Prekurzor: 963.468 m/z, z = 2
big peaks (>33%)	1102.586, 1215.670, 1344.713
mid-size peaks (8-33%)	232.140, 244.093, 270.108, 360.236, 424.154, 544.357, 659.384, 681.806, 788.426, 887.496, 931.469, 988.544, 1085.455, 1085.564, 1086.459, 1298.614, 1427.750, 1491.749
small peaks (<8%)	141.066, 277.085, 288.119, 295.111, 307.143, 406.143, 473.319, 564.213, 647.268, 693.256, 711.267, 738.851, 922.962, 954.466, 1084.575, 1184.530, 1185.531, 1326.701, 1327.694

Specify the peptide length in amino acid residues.
17 amino acid residues.

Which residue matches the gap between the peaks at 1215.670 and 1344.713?
The distance between the peaks is 129.043, which fits the residue mass of glutamate (E), 129.043.

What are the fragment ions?
mz,ion
141.066,b2-H2O
232.140,y2
270.108,b3-H2O
277.085,internal M[Oxidation]E
288.119,b3
295.111,internal FM[Oxidation]
360.236,y3
406.143,internal EFM[Oxidation]-H2O
424.154,internal EFM[Oxidation]
473.319,y4
544.357,y5
564.213,b5-H2O
647.268,b6-CH4SO
659.384,y6
693.256,b6-H2O
711.267,b6
788.426,y7
887.496,y8
931.469,precursor-CH4SO++
954.466,precursor-H2O++
988.544,y9
1084.575,y10-H2O
1085.564,y10-NH3
1102.586,y10
1215.670,y11
1326.701,y12-H2O
1327.694,y12-NH3
1344.713,y12
1427.750,y13-CH4SO
1491.749,y13

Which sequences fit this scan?
GTEFM[Oxidation]EINTVEDAIKGR
Conf.: 0.99

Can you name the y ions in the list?
y2, y3, y4, y5, y6, y7, y8, y9, y10, y11, y12 and y13.